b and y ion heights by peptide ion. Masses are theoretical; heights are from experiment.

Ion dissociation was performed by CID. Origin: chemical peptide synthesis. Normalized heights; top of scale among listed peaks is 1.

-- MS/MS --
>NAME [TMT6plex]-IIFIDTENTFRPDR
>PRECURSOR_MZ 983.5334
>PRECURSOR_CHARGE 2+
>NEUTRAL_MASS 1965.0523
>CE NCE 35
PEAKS
343.254=0.10 "b1+"
387.199=0.02 "y3+"
456.338=0.10 "b2+"
568.278=0.02 "y9++"
603.407=0.12 "b3+"
716.491=0.06 "b4+"
790.438=0.10 "b11++"
812.410=0.02 "y13++"
831.518=0.63 "b5+"
896.478=1.00 "b13++"
905.459=0.22 "y7+"
932.565=0.02 "b6+"
1061.608=0.10 "b7+"
1135.549=0.16 "y9+"
1175.651=0.02 "b8+"
1579.868=0.06 "b11+"
1791.948=0.14 "b13+"

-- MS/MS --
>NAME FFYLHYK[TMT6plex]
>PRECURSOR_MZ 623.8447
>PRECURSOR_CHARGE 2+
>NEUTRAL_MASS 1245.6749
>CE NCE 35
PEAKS
295.144=0.22 "b2+"
354.679=0.05 "b5++"
376.276=0.55 "y1+"
395.245=0.63 "y4++"
436.211=0.01 "b6++"
458.207=0.37 "b3+"
476.776=0.36 "y5++"
539.339=1.00 "y2+"
550.311=0.13 "y6++"
571.292=0.08 "b4+"
676.398=0.91 "y3+"
708.350=0.29 "b5+"
789.482=0.16 "y4+"
871.414=0.23 "b6+"
952.545=0.08 "y5+"

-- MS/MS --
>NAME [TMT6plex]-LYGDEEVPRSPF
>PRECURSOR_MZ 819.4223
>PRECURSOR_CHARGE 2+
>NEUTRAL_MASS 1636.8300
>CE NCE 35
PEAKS
263.139=0.04 "y2+"
343.254=0.33 "b1+"
350.171=0.03 "y3+"
480.743=0.01 "y8++"
506.272=0.16 "y4+"
538.256=0.02 "y9++"
563.339=0.06 "b3+"
566.767=0.03 "y10++"
603.325=0.40 "y5+"
644.840=0.55 "b9++"
648.299=0.03 "y11++"
678.366=1.00 "b4+"
688.356=0.34 "b10++"
702.393=0.39 "y6+"
807.409=0.17 "b5+"
831.436=0.12 "y7+"
936.451=0.53 "b6+"
960.479=0.49 "y8+"
1035.520=0.40 "b7+"
1075.505=0.03 "y9+"
1132.572=0.11 "b8+"
1295.590=0.11 "y11+"

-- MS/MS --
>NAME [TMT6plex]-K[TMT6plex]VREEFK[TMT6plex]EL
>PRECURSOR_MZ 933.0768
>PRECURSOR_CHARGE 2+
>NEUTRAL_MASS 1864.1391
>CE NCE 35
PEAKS
587.428=0.12 "b1+"
618.402=0.08 "y3+"
639.866=0.03 "y8++"
686.497=0.04 "b2+"
765.471=0.31 "y4+"
803.008=0.43 "b7++"
842.598=0.08 "b3+"
867.529=1.00 "b8++"
894.513=0.14 "y5+"
971.640=0.14 "b4+"
1023.556=0.09 "y6+"
1100.683=0.26 "b5+"
1179.657=0.06 "y7+"
1247.751=0.05 "b6+"
1278.725=0.09 "y8+"

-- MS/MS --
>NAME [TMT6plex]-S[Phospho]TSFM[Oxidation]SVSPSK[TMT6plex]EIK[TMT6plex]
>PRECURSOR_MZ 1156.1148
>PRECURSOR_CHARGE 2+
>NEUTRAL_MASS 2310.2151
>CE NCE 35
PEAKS
376.276=0.28 "y1+"
397.169=0.07 "b1+"
489.360=0.18 "y2+"
498.216=0.01 "b2+"
585.248=0.12 "b3+"
618.402=0.10 "y3+"
623.892=0.05 "y7++"
673.426=0.02 "y8++"
716.942=0.02 "y9++"
732.317=0.04 "b4+"
847.417=0.02 "b11++"
863.994=0.05 "y11++"
879.352=0.13 "b5+"
907.510=0.08 "y12++"
911.939=0.08 "b12++"
958.034=0.28 "y13++"
966.384=0.05 "b6+"
968.481=0.47 "b13++"
975.660=0.17 "y4+"
1062.692=0.15 "y5+"
1065.453=0.11 "b7+"
1159.745=0.34 "y6+"
1246.777=1.00 "y7+"
1249.537=0.01 "b9+"
1345.846=0.13 "y8+"
1432.878=0.26 "y9+"
1579.913=0.11 "y10+"
1693.827=0.02 "b11+"
1726.981=0.06 "y11+"
1814.013=0.07 "y12+"
1822.870=0.06 "b12+"
1915.061=0.11 "y13+"
1935.954=0.11 "b13+"

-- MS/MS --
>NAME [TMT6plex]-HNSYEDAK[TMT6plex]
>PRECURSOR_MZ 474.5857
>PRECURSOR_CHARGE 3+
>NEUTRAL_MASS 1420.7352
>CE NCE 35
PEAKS
188.642=0.01 "y1++"
224.160=0.02 "y2++"
284.656=0.12 "b3++"
346.195=0.01 "y4++"
366.187=0.15 "b4++"
367.229=0.03 "b1+"
376.276=0.38 "y1+"
430.709=0.72 "b5++"
447.313=1.00 "y2+"
481.272=0.02 "b2+"
488.222=0.90 "b6++"
523.741=0.21 "b7++"
562.340=0.67 "y3+"
691.382=0.14 "y4+"
854.446=0.08 "y5+"
860.410=0.02 "b5+"
975.437=0.03 "b6+"

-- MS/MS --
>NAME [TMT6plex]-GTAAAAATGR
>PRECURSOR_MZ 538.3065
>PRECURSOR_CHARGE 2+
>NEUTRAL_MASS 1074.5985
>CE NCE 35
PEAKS
175.119=0.34 "y1+"
232.140=0.05 "y2+"
238.135=0.02 "y5++"
273.653=0.06 "y6++"
287.192=0.17 "b1+"
309.172=0.01 "y7++"
333.188=0.21 "y3+"
344.690=0.11 "y8++"
388.239=0.29 "b2+"
395.214=0.09 "y9++"
404.225=0.14 "y4+"
459.276=0.42 "b3+"
475.262=0.22 "y5+"
546.299=0.21 "y6+"
601.351=0.80 "b5+"
617.337=0.35 "y7+"
672.388=0.99 "b6+"
688.374=0.45 "y8+"
743.425=1.00 "b7+"
789.421=0.31 "y9+"
844.473=0.39 "b8+"
901.494=0.43 "b9+"

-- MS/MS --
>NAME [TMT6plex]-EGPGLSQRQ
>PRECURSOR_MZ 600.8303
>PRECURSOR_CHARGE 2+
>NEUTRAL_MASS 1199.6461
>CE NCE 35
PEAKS
259.638=0.02 "y4++"
303.178=0.02 "y2+"
359.213=0.34 "b1+"
416.234=0.15 "b2+"
421.728=0.01 "y8++"
431.236=0.04 "y3+"
513.287=0.03 "b3+"
518.268=0.10 "y4+"
527.796=1.00 "b8++"
570.308=0.23 "b4+"
631.352=0.03 "y5+"
683.393=0.36 "b5+"
688.374=0.02 "y6+"
770.425=0.19 "b6+"
785.426=0.17 "y7+"
842.448=0.51 "y8+"
898.483=0.15 "b7+"
1054.584=0.05 "b8+"

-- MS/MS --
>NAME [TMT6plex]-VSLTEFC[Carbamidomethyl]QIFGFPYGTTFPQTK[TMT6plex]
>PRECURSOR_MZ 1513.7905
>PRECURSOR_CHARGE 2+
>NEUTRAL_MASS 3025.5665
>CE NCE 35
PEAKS
477.323=0.04 "y2+"
529.355=0.04 "b3+"
630.402=0.03 "b4+"
702.435=0.58 "y4+"
759.445=0.11 "b5+"
849.503=0.13 "y5+"
906.513=0.09 "b6+"
950.551=0.07 "y6+"
1051.599=0.03 "y7+"
1066.544=0.14 "b7+"
1108.620=0.15 "y8+"
1194.603=0.32 "b8+"
1249.617=0.01 "y19++"
1271.683=0.03 "y9+"
1307.687=0.42 "b9+"
1349.675=0.02 "y21++"
1368.736=1.00 "y10+"
1454.755=0.30 "b10+"
1515.804=0.01 "y11+"
1572.826=0.26 "y12+"
1658.845=0.59 "b12+"
1719.894=0.29 "y13+"
1832.978=0.08 "y14+"
1918.961=0.08 "b14+"
1961.037=0.02 "y15+"
1975.983=0.01 "b15+"

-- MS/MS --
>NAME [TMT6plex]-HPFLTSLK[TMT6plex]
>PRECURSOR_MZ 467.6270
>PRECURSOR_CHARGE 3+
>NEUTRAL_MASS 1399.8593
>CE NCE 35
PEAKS
245.184=0.03 "y2++"
288.700=0.05 "y3++"
306.179=0.43 "b3++"
339.223=0.20 "y4++"
362.721=0.77 "b4++"
367.229=0.25 "b1+"
376.276=1.00 "y1+"
395.765=0.08 "y5++"
413.245=0.50 "b5++"
456.761=0.56 "b6++"
489.360=0.57 "y2+"
513.303=0.27 "b7++"
517.826=0.30 "y7++"
576.392=0.47 "y3+"
611.350=0.15 "b3+"
677.440=0.40 "y4+"
724.434=0.15 "b4+"
790.524=0.12 "y5+"
825.482=0.04 "b5+"

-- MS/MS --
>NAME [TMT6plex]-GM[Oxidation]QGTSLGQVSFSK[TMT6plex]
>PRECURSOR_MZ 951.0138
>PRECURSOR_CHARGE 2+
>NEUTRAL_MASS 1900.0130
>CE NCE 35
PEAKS
287.192=0.04 "b1+"
376.276=0.24 "y1+"
434.227=0.05 "b2+"
463.308=0.39 "y2+"
562.286=0.06 "b3+"
610.376=0.33 "y3+"
619.307=0.04 "b4+"
697.408=1.00 "y4+"
720.355=0.11 "b5+"
796.477=0.44 "y5+"
807.387=0.14 "b6+"
924.535=0.16 "y6+"
977.492=0.06 "b8+"
981.557=0.94 "y7+"
1094.641=0.36 "y8+"
1105.551=0.27 "b9+"
1181.673=0.46 "y9+"
1204.619=0.33 "b10+"
1282.720=0.15 "y10+"
1291.651=0.14 "b11+"
1339.742=0.34 "y11+"
1438.720=0.11 "b12+"
1467.800=0.11 "y12+"
1525.752=0.10 "b13+"
1614.836=0.01 "y13+"

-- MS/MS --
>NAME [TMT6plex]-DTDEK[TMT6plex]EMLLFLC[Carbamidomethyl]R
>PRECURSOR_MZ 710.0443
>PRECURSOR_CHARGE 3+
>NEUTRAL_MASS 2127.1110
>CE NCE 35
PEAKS
335.150=0.01 "y2+"
345.197=0.17 "b1+"
411.239=0.01 "y6++"
446.245=0.04 "b2+"
448.234=0.04 "y3+"
476.759=0.01 "y7++"
524.290=0.08 "b5++"
541.280=0.01 "y8++"
561.272=0.49 "b3+"
588.811=0.33 "b6++"
595.302=0.11 "y4+"
654.331=0.30 "b7++"
690.314=0.28 "b4+"
719.909=0.20 "y9++"
767.415=0.53 "b9++"
784.431=1.00 "y10++"
821.470=0.08 "y6+"
840.950=0.47 "b10++"
841.944=0.13 "y11++"
892.468=0.42 "y12++"
897.492=0.15 "b11++"
952.511=0.12 "y7+"
977.507=0.29 "b12++"
1047.572=0.02 "b5+"
1081.553=0.05 "y8+"

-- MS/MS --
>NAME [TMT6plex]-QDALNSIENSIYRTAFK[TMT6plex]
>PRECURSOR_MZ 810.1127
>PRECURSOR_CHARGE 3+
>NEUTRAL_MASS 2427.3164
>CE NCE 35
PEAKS
358.229=0.10 "b1+"
376.276=0.39 "y1+"
426.269=0.04 "y5++"
473.256=0.53 "b2+"
507.800=0.08 "y6++"
523.344=0.22 "y2+"
544.293=0.10 "b3+"
564.342=0.08 "y7++"
594.381=0.16 "y3+"
607.858=0.14 "y8++"
657.377=0.10 "b4+"
664.880=0.61 "y9++"
695.429=0.29 "y4+"
729.401=0.27 "y10++"
771.420=0.08 "b5+"
785.943=0.31 "y11++"
829.459=0.18 "y12++"
851.530=0.04 "y5+"
858.452=0.10 "b6+"
867.455=0.14 "b13++"
886.481=0.16 "y13++"
917.978=0.04 "b14++"
943.023=0.18 "y14++"
953.497=0.16 "b15++"
971.536=0.12 "b7+"
978.541=1.00 "y15++"
1014.593=0.06 "y6+"
1027.031=0.27 "b16++"
1036.055=0.18 "y16++"
1100.578=0.39 "b8+"
1127.677=0.49 "y7+"
1214.709=0.06 "y8+"
1301.653=0.02 "b10+"
1328.752=0.02 "y9+"
1414.738=0.02 "b11+"
1771.954=0.02 "y13+"

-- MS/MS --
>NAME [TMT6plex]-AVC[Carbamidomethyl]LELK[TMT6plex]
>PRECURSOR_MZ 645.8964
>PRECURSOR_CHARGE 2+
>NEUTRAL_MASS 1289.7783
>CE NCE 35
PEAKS
301.207=0.61 "b1+"
376.276=0.55 "y1+"
400.276=0.51 "b2+"
446.262=0.02 "y5++"
489.360=0.82 "y2+"
495.796=0.01 "y6++"
560.306=0.48 "b3+"
618.402=0.55 "y3+"
673.390=0.27 "b4+"
731.486=0.45 "y4+"
802.433=1.00 "b5+"
891.517=0.88 "y5+"
915.517=0.40 "b6+"
990.586=0.63 "y6+"